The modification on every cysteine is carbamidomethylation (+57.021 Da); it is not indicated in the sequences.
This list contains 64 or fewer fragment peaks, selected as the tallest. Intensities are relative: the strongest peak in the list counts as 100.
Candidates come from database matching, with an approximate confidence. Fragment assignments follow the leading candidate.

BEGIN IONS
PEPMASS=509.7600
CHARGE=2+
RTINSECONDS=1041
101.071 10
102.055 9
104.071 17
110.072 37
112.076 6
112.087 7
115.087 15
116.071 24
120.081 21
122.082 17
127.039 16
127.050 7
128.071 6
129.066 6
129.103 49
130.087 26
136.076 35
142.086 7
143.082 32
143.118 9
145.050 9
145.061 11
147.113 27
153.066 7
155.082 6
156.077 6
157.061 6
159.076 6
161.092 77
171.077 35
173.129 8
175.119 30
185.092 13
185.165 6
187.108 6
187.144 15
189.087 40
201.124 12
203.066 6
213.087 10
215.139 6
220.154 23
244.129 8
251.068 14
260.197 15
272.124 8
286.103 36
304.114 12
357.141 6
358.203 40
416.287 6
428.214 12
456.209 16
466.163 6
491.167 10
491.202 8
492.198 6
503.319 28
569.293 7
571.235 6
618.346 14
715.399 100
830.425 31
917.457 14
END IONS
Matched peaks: 147.113: y1; 260.197: y2; 416.287: y4; 503.319: y5; 618.346: y6; 715.399: y7; 358.203: y7++; 830.425: y8; 917.457: y9; 189.087: b2; 304.114: b3; 129.103: y1-H2O; 130.087: y1-NH3; 171.077: b2-H2O; 286.103: b3-H2O; 161.092: a2; 127.050: int(SG-H2O); 145.061: int(SG); 185.092: int(DP-CO); 203.066: int(SD); 213.087: int(DP); 244.129: int(SGV); 357.141: int(PN(deam)SG); 456.209: int(PN(deam)SGV); 569.293: int(PN(deam)SGVL)
Best candidate: TSDPN(deam)SGVLK (99%)
PTMs: deamidation on N5
Formula: C42H71N11O18
Precursor error: +7.4 ppm
Explained intensity: 57%
Bonds covered: 8 of 9
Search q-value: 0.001

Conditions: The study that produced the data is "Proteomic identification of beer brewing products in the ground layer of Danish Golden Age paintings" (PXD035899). Experimental condition: material: painting ground layer (canvas). Protease: trypsin. The spectra come from Q Exactive HF, and fragmentation was by HCD.